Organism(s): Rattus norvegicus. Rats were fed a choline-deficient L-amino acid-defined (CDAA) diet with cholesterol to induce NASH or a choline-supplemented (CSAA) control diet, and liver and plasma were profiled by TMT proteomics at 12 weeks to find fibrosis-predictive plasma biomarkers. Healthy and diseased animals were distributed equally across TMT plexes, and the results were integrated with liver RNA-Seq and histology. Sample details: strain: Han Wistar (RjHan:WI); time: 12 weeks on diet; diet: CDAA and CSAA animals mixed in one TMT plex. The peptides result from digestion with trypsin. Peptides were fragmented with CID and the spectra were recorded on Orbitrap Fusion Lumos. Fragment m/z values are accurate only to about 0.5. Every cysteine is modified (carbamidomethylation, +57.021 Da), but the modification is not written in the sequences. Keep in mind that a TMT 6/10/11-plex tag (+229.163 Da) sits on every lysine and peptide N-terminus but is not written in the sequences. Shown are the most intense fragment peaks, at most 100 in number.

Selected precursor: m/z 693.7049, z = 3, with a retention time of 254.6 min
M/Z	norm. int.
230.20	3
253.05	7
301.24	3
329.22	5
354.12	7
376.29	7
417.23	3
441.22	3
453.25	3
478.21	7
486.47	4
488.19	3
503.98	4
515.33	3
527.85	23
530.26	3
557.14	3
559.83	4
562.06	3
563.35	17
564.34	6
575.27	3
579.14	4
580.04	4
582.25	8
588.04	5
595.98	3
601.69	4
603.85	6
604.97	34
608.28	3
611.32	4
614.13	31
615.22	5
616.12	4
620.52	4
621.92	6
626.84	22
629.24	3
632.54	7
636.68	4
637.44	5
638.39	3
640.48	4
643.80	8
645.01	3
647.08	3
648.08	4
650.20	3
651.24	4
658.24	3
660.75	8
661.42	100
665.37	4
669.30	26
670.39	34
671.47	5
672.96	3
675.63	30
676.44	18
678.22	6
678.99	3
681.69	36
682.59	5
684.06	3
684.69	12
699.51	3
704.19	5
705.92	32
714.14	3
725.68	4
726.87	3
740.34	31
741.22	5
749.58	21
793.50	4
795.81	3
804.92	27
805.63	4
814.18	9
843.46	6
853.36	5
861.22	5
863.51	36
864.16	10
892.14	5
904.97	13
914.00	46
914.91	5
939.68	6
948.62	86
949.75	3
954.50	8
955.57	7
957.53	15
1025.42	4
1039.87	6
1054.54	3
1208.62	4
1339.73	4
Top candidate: VSVVPDEVATIASEVTSF
Estimated probability: 0.90
Monoisotopic mass: 2078.0986 Da
Precursor error: -2.8 ppm
Intensity explained: 62%
Cleavages seen: 12 of 17
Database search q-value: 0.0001
Cleavage: one end was not made by the enzyme
Order not fixed by the main ion series: S2-V3, V4-V8
Identified fragments:
253.05: y2
301.24: a1
329.22: b1
354.12: y3
453.25: y4
515.33: b3
527.85: b8++
563.35: b9++
582.25: y5
604.97: b10-H2O++
614.13: b10++
661.42: b11-H2O++
669.30: y6
670.39: b11++
705.92: b12++
740.34: y7
741.22: y7 M+1
749.58: b13++
804.92: b14-H2O++
814.18: b14++
853.36: y8
863.51: b15++
904.97: b16-H2O++
914.00: b16++
948.62: b17-H2O++
954.50: y9
957.53: b17++
1025.42: y10
1054.54: b8
1339.73: b11